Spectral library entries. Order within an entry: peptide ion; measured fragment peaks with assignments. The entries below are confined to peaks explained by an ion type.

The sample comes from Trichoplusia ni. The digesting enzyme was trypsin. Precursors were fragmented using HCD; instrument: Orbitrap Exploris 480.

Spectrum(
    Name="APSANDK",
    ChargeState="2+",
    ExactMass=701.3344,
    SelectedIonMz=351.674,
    data={129.10: (136, "y1-H2O"), 130.09: (46, "y1-NH3"), 141.10: (366, "a2"), 147.11: (144, "y1"), 157.10: (49, "internal PS-CO"), 167.08: (37, "internal PS-H2O"), 169.10: (128, "b2"), 185.09: (47, "internal PS"), 230.08: (62, "internal ND"), 262.14: (161, "y2"), 316.16: (932, "y6^2+"), 376.18: (130, "y3"), 388.15: (95, "internal SAND"), 447.22: (179, "y4"), 485.20: (74, "internal PSAND"), 516.24: (60, "y5-H2O"), 534.25: (999, "y5"), 631.31: (170, "y6")}
)
Certainty: confident

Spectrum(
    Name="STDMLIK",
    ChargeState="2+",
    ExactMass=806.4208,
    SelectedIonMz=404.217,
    data={129.10: (272, "y1-H2O"), 130.09: (346, "y1-NH3"), 147.11: (728, "y1"), 161.09: (757, "a2"), 171.08: (233, "b2-H2O"), 189.09: (410, "b2"), 199.07: (65, "internal TD-H2O"), 199.18: (103, "internal LI-CO"), 217.08: (72, "internal TD"), 217.14: (92, "internal ML-CO"), 219.08: (190, "internal DM-CO"), 227.18: (55, "internal LI"), 242.19: (52, "y2-H2O"), 245.13: (137, "internal ML"), 247.07: (677, "internal DM"), 260.20: (569, "y2"), 286.10: (163, "b3-H2O"), 304.11: (131, "b3"), 330.11: (52, "internal TDM-H2O"), 348.12: (205, "internal TDM"), 358.21: (42, "internal MLI"), 360.16: (713, "internal DML"), 373.28: (248, "y3"), 395.21: (86, "precursor-H2O^2+"), 417.14: (76, "b4-H2O"), 435.15: (35, "b4"), 461.21: (171, "internal TDML"), 473.24: (47, "internal DMLI"), 504.32: (397, "y4"), 601.33: (37, "y5-H2O"), 619.35: (999, "y5"), 702.39: (59, "y6-H2O"), 720.40: (307, "y6")}
)
Certainty: confident